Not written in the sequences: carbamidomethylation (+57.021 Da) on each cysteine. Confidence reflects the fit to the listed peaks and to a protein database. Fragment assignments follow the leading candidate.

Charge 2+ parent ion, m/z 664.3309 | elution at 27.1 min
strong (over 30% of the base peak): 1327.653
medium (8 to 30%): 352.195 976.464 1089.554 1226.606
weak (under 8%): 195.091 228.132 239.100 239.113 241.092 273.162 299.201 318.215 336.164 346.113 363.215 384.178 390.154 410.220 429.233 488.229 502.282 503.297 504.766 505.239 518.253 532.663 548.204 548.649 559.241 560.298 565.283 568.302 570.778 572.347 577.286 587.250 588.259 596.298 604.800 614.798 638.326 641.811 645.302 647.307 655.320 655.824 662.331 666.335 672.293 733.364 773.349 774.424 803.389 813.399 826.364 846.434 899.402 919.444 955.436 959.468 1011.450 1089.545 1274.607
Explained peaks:
662.331  y6
733.364  y7 +A
919.444  y8 +W
976.464  y9 +G
1089.554  y10 +L
1226.606  y11 +H
239.113  b2 +TH
352.195  b3 +L
666.335  b6 +GWA
826.364  b7 +C
1011.450  b9 +AN
645.302  y6-NH3
577.286  b5-H2O
655.320  precursor-H2O++
655.824  precursor-NH3++
1327.653  precursor
Assignment: THLGWACANLGK
ID confidence: 0.99
Alternative assignments: n/a
Mods: only the fixed ones; Matched intensity: 70%; Neutral mass: 1326.647 Da; Stretches of unproven order: A8-N9, L10-K12

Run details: Organism(s): Caulobacter vibrioides NA1000. Experimental condition: strain: NA1000; medium: PYE. Digestion protease: trypsin. Spectrometer: timsTOF Pro.